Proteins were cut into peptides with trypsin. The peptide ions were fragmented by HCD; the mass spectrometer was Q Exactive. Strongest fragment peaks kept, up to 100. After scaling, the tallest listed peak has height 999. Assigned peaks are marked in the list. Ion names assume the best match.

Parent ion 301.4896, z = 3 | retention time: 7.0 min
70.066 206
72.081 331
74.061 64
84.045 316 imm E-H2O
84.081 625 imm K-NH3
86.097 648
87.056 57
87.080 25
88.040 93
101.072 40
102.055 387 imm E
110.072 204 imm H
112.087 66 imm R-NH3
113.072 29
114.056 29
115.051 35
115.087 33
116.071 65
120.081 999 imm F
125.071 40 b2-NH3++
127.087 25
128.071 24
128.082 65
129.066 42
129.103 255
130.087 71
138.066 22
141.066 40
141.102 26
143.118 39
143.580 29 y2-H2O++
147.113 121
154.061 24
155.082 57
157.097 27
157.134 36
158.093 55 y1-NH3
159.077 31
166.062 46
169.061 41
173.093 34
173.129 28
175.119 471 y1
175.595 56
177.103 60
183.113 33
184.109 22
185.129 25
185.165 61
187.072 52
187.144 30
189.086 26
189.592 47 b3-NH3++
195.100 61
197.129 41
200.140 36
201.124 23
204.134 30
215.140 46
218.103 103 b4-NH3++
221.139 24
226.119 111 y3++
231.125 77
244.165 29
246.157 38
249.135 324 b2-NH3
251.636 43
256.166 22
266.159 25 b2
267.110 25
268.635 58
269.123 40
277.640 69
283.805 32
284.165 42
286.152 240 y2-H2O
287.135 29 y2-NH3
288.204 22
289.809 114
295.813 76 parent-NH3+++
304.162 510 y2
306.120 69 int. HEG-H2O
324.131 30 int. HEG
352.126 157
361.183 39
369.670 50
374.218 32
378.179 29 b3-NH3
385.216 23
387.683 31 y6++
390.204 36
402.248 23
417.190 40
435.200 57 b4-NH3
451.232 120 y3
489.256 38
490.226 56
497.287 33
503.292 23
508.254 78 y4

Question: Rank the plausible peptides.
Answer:
* KHEGFER, 99%

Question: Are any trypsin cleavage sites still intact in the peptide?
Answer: 1 skipped, after K1.